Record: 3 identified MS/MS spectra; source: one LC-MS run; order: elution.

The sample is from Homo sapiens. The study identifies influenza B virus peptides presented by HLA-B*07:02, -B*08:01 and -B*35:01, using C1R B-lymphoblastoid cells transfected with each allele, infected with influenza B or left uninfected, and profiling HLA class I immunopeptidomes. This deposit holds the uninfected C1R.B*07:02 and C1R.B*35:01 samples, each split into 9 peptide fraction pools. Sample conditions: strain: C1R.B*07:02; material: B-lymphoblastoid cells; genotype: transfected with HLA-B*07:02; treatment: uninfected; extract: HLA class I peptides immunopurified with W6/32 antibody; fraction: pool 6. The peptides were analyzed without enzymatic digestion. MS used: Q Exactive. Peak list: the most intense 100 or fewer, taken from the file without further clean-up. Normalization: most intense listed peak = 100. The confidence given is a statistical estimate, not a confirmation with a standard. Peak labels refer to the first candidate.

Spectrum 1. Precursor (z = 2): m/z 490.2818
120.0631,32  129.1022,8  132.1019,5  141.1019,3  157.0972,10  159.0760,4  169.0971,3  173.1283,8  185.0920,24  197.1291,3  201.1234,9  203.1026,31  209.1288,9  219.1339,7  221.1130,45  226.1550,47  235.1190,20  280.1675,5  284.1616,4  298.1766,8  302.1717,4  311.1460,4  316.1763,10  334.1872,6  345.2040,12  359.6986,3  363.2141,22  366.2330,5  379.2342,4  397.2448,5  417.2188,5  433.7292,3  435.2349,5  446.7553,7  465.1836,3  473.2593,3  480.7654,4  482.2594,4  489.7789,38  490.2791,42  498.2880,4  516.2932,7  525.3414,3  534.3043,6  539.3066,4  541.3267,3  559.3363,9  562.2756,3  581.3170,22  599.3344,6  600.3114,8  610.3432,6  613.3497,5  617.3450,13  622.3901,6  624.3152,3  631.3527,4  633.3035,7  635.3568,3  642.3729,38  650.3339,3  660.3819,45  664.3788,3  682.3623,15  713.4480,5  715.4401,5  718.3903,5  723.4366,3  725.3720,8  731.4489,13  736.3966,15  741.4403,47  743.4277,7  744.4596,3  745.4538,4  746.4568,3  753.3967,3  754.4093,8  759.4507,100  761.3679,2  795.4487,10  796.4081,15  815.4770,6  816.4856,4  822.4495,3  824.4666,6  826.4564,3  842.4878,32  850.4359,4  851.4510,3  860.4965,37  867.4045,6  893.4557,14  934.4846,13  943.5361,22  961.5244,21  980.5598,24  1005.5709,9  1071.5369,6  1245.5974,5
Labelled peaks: {"120.0631": "y1", "173.1283": "VT-28 internal", "197.1291": "PV internal", "201.1234": "VT internal", "203.1026": "y2-18", "209.1288": "b2-17", "221.1130": "y2", "226.1550": "b2", "235.1190": "PH internal", "280.1675": "b5^2+", "298.1766": "PVT internal", "302.1717": "y3-18", "334.1872": "HPV internal", "345.2040": "b3-18", "363.2141": "b3", "397.2448": "PVTV internal", "435.2349": "HPVT internal", "490.2791": "parent^2+", "498.2880": "PVTVT internal", "541.3267": "b5-18", "559.3363": "b5", "599.3344": "y6-18", "617.3450": "y6", "631.3527": "PHPVTV internal", "642.3729": "b6-18", "660.3819": "b6", "736.3966": "y7-18", "741.4403": "b7-18", "754.4093": "y7", "759.4507": "b7", "842.4878": "b8-18", "860.4965": "b8"}
Best match: KPHPVTVTT
Conf.: fairly confident, 95%
Formula: C44H74N12O13
Monoisotopic mass: 978.5498 Da
Protein's organism: Homo sapiens
Measured neutral mass: 978.549 Da

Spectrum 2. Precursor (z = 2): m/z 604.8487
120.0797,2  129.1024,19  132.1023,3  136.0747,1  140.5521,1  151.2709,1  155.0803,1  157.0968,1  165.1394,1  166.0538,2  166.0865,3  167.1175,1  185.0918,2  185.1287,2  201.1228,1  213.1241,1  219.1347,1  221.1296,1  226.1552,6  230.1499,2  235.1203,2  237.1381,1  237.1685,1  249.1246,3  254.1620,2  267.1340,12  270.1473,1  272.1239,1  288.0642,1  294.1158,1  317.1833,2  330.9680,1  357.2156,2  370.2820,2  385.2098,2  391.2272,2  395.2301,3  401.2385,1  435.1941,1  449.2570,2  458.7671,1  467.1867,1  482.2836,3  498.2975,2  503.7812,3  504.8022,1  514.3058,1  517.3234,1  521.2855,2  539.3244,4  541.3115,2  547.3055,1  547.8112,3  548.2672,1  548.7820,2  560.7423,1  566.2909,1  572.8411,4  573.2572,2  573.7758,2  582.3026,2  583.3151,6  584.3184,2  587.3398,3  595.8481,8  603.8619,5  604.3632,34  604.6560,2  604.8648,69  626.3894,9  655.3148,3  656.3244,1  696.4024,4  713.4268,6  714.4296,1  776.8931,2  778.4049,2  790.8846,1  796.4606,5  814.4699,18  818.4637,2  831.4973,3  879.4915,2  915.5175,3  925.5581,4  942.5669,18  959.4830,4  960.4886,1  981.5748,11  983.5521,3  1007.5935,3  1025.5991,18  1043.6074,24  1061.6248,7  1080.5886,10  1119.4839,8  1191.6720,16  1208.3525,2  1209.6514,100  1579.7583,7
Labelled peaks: {"120.0797": "immonium F", "166.0865": "y1", "226.1552": "b2", "249.1246": "y2-18", "267.1340": "y2", "272.1239": "PSS internal", "317.1833": "STK internal", "357.2156": "b7^2+", "385.2098": "PSSI internal", "395.2301": "y3", "401.2385": "SSII internal", "498.2975": "PSSII internal", "566.2909": "y5-17", "583.3151": "y5", "584.3184": "y5 isotope", "595.8481": "parent-18^2+", "626.3894": "b6", "696.4024": "y6", "713.4268": "b7", "714.4296": "b7 isotope", "796.4606": "b8-18", "814.4699": "b8", "879.4915": "y8-17", "942.5669": "b9", "983.5521": "y9", "1025.5991": "b10-18", "1043.6074": "b10", "1080.5886": "y10"}
Best match: KPSSIISTKTF
Conf.: confident, 99%
Formula: C55H93N13O17
Monoisotopic mass: 1207.6812 Da
Protein's organism: Homo sapiens
Measured neutral mass: 1207.683 Da

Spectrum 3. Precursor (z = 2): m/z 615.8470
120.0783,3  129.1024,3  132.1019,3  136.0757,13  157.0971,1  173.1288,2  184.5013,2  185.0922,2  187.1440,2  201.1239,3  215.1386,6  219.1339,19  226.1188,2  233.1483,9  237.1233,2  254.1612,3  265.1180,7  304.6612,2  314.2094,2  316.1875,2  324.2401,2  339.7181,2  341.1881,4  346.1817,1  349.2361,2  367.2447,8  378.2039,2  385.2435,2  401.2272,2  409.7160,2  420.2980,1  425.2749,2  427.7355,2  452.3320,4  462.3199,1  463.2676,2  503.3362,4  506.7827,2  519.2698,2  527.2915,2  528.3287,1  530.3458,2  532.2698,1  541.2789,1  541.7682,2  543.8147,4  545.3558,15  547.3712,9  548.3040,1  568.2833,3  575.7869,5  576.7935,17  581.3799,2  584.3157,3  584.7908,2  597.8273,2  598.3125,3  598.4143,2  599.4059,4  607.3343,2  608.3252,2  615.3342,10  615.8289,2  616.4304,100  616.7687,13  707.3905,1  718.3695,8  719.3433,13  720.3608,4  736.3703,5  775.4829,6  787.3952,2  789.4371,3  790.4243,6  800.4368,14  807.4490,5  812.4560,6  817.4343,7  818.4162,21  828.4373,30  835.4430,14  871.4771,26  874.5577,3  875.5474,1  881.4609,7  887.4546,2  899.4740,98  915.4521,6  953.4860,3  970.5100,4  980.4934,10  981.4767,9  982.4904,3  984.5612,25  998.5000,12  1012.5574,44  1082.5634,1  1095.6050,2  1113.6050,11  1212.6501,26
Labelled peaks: {"157.0971": "a2", "185.0922": "b2", "201.1239": "y2-18", "219.1339": "y2", "314.2094": "y3-18", "385.2435": "y4-18", "506.7827": "b10^2+", "527.2915": "b5", "548.3040": "b11-18^2+", "584.3157": "b6", "607.3343": "parent-17^2+", "800.4368": "a8", "828.4373": "b8", "871.4771": "a9", "881.4609": "b9-18", "899.4740": "b9", "984.5612": "a10", "1012.5574": "b10", "1095.6050": "b11-18", "1113.6050": "b11"}
Best match: SPRSVGPFALTV
Conf.: confident, 99%
Formula: C56H91N15O16
Monoisotopic mass: 1229.6768 Da
Protein's organism: Homo sapiens
Measured neutral mass: 1229.679 Da